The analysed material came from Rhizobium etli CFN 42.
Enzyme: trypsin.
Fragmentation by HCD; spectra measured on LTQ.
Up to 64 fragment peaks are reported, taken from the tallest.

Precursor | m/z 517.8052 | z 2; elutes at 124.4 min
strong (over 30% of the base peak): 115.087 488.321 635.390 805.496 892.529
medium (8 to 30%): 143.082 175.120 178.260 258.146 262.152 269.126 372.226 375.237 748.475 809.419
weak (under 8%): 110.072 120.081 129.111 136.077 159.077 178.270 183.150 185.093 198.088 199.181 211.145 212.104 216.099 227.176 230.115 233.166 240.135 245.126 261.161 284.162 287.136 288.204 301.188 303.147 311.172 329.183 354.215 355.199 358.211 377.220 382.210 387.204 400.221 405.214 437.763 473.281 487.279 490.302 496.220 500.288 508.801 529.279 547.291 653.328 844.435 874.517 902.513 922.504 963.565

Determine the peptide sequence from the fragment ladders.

Neutral precursor mass: 1033.596 Da, from m/z 517.8052 at charge 2+.

The y series is read from the C-terminus and starts from water plus a proton (19.018):
y1 175.120: +156.102 = R
y2 262.152: +87.032 = S
y3 375.237: +113.085 = L/I
y4 488.321: +113.084 = L/I
y5 635.390: +147.069 = F
y6 748.475: +113.085 = L/I
y7 805.496: +57.021 = G
y8 892.529: +87.033 = S
y9 963.565: +71.036 = A
Spacing between the final y ion and MH+: 71.04 = A

b series, reading in from the N-terminus, initial value a proton (1.007):
b2 143.082: +142.075 = a gap consistent with A + A
b3 230.115: +87.033 = S
b4 287.136: +57.021 = G
b5 400.221: +113.085 = L/I
b6 547.291: +147.070 = F

Spectrum assigned to AASGLFLLSR (calc. 1033.592 Da). The mass differences alone cannot distinguish L from I.

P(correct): 99%
Ions assigned: 175.120 -> y1+ | 262.152 -> y2+ | 375.237 -> y3+ | 488.321 -> y4+ | 635.390 -> y5+ | 748.475 -> y6+ | 805.496 -> y7+ | 892.529 -> y8+ | 963.565 -> y9+ | 143.082 -> b2+ | 230.115 -> b3+ | 287.136 -> b4+ | 400.221 -> b5+ | 547.291 -> b6+ | 245.126 -> y2-NH3+ | 358.211 -> y3-NH3+ | 874.517 -> y8-H2O+ | 437.763 -> y8-H2O++ | 473.281 -> y9-H2O++ | 212.104 -> b3-H2O+ | 269.126 -> b4-H2O+ | 382.210 -> b5-H2O+ | 529.279 -> b6-H2O+ | 115.087 -> a2+ | 372.226 -> a5+ | 508.801 -> prec-H2O++ | 159.077 -> internal AS | 198.088 -> internal ASG-H2O | 199.181 -> internal LL-CO | 216.099 -> internal ASG | 227.176 -> internal LL | 233.166 -> internal LF-CO | 240.135 -> internal SGL-H2O | 258.146 -> internal SGL | 261.161 -> internal LF | 329.183 -> internal ASGL | 405.214 -> internal SGLF | 120.081 -> Imm-F